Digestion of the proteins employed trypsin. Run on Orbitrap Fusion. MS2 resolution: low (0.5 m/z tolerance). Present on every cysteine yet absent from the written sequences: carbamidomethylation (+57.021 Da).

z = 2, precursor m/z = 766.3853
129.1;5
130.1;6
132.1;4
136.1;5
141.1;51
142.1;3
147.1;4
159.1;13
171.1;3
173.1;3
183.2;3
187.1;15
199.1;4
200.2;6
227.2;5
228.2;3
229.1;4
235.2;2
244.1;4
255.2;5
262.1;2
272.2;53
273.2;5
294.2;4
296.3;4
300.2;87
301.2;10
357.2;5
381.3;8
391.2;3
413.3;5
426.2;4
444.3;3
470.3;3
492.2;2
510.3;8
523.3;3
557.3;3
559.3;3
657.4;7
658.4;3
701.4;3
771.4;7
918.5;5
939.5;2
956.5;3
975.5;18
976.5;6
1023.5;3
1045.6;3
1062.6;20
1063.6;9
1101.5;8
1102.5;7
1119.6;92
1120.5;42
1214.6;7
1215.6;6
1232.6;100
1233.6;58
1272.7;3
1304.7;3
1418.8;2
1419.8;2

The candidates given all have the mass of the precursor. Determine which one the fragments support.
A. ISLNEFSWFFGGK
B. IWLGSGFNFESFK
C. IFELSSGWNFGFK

B fits best. How many b and y ions match? 4 for A, 16 for B and 3 for C.

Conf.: 99%
What each peak is: y1-H2O (129.1); y1-NH3 (130.1); y1 (147.1); imm(W) (159.1); a2 (272.2); y2 (294.2); b2 (300.2); y3 (381.3); b3 (413.3); b4 (470.3); y4-H2O (492.2); y4 (510.3); b5 (557.3); y5 (657.4); y5 isotope (658.4); y6 (771.4); y7 (918.5); y8 (975.5); y8 isotope (976.5); y9-NH3 (1045.6); y9 (1062.6); y9 isotope (1063.6); y10-H2O (1101.5); y10 (1119.6); y10 isotope (1120.5); y11-H2O (1214.6); y11 (1232.6); y11 isotope (1233.6); y12 (1418.8); y12 isotope (1419.8)